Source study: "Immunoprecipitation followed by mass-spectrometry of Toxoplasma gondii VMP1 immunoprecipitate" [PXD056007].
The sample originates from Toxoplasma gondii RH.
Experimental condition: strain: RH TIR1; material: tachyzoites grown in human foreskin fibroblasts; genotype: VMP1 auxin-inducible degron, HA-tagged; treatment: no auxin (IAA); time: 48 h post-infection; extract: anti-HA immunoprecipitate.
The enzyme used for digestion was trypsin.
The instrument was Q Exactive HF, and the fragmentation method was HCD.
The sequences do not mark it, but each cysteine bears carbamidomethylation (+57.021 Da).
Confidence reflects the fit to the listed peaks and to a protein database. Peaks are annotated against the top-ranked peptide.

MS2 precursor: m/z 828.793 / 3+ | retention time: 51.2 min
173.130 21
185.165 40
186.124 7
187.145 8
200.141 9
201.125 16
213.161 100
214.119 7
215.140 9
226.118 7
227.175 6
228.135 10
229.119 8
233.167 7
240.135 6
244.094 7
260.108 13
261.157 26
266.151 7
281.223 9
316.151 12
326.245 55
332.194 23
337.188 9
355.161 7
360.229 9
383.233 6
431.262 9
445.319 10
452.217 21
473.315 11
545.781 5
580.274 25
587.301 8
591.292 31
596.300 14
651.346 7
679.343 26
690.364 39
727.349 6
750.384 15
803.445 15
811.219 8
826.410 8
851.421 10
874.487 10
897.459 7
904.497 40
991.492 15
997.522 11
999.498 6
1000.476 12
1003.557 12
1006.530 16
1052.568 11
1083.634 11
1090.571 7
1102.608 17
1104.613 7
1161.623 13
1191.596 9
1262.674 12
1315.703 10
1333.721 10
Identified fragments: 261.16 -> y2; 332.19 -> y3; 431.26 -> y4; 591.29 -> y5; 690.36 -> y6; 803.45 -> y7; 904.50 -> y8; 1003.56 -> y9; 1104.61 -> y10; 1161.62 -> y11; 1262.67 -> y12; 1333.72 -> y13; 1006.53 -> y20^2; 213.16 -> b2; 326.25 -> b3; 473.32 -> b4; 1315.70 -> y13-18; 997.52 -> y20-18^2; 185.17 -> a2; 445.32 -> a4; 173.13 -> int TV-28; 187.15 -> int TI-28; 200.14 -> int QV-28; 201.13 -> int TV; 215.14 -> int TI; 227.18 -> int LI; 228.14 -> int QV; 240.14 -> int PAA; 244.09 -> int DQ; 260.11 -> int VC; 266.15 -> int PPA; 337.19 -> int PPAA; 355.16 -> int PAAD; 452.22 -> int PPAAD; 580.27 -> int PPAADQ
Call: VLIFPPAADQVATGTVTIVCVANK [99%]
Elemental formula: C112H186N28O33S
Matched intensity: 70%
Cleavages seen: 15 of 23
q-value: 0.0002
Neutral mass: 2483.357 Da
Order not fixed by the main ion series: V1-L2, P5-V11, N23-K24